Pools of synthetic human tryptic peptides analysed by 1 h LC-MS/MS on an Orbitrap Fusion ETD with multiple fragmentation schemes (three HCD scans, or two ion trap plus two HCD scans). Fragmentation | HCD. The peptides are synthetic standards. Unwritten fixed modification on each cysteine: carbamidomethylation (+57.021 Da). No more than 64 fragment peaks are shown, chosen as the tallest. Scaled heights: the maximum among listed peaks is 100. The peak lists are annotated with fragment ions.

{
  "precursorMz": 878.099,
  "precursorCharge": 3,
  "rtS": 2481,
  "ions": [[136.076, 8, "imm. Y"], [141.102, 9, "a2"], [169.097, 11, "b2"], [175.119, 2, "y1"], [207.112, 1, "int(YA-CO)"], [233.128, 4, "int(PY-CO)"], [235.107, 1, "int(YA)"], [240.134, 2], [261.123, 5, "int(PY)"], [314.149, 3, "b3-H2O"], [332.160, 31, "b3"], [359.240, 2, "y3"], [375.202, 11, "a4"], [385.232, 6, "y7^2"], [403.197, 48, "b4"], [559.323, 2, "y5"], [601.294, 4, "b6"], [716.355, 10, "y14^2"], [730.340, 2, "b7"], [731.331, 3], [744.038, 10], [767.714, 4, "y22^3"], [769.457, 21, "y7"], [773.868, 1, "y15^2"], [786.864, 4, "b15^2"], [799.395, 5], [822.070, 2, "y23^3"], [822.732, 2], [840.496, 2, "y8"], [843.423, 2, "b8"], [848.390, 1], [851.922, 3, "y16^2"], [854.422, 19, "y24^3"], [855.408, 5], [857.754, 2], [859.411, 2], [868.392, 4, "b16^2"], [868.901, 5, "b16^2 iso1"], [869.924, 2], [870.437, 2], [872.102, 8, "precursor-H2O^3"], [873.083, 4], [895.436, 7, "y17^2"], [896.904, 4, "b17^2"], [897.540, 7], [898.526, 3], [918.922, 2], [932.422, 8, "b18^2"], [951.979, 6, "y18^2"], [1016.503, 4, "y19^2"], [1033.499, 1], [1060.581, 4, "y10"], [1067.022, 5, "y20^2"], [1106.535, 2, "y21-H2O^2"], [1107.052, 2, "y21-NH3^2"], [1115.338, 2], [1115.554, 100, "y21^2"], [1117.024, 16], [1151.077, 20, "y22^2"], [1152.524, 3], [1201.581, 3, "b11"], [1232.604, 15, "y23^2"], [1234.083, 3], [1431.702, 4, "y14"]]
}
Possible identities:
1. APYAPTELSRDPGGCYGAPLAEALR	99%
Mods: only the fixed ones; Theoretical neutral mass: 2631.2751 Da; Cleavages seen: 18 of 24